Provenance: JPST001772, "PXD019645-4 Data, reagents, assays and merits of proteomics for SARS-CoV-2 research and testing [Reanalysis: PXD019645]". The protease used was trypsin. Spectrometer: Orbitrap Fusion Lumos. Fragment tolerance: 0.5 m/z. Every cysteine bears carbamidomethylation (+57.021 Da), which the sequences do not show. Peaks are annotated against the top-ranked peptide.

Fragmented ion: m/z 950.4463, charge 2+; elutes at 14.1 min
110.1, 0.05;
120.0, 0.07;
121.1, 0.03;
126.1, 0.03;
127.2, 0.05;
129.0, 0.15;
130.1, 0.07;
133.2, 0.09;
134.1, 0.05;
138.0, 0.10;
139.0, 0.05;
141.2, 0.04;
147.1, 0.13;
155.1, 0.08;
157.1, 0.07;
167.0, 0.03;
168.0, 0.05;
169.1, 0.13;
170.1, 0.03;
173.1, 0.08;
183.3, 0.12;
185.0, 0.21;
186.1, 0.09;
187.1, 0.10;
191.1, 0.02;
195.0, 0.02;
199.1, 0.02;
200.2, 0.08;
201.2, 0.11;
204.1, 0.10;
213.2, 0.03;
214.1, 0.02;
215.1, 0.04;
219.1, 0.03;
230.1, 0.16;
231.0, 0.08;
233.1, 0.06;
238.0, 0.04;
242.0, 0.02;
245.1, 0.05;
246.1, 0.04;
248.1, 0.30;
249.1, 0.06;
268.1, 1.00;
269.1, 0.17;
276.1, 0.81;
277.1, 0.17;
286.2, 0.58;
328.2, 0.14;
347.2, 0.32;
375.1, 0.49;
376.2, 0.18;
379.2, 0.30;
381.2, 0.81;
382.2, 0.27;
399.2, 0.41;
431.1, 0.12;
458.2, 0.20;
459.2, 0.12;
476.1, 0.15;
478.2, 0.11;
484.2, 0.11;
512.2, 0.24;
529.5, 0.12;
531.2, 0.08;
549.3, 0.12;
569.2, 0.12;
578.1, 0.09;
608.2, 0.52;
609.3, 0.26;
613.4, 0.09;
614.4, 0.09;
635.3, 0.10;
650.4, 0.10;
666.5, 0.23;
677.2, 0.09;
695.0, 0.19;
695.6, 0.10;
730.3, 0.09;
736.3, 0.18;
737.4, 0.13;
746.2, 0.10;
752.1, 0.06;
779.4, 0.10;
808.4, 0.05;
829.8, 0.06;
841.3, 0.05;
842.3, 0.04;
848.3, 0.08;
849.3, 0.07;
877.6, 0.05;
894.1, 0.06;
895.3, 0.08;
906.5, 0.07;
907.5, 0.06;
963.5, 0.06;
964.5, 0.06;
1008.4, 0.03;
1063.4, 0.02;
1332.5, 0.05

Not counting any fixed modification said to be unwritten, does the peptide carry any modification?
No, nothing to report.

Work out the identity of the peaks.
F immonium (120.0); y1-H2O+ (129.0); y1+ (147.1); y2-H2O+ (230.1); y2+ (248.1); b2+ (276.1); a3+ (347.2); b3+ (375.1); b3+ isotope (376.2); y3+ (379.2); b4-H2O+ (458.2); b4+ (476.1); y4+ (478.2); y5-H2O+ (531.2); y5+ (549.3); y11++ (613.4); y6+ (650.4); b7+ (746.2); y7+ (779.4)

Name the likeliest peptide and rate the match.
CDVTAQAFLDETAVMTK
Confidence: very strong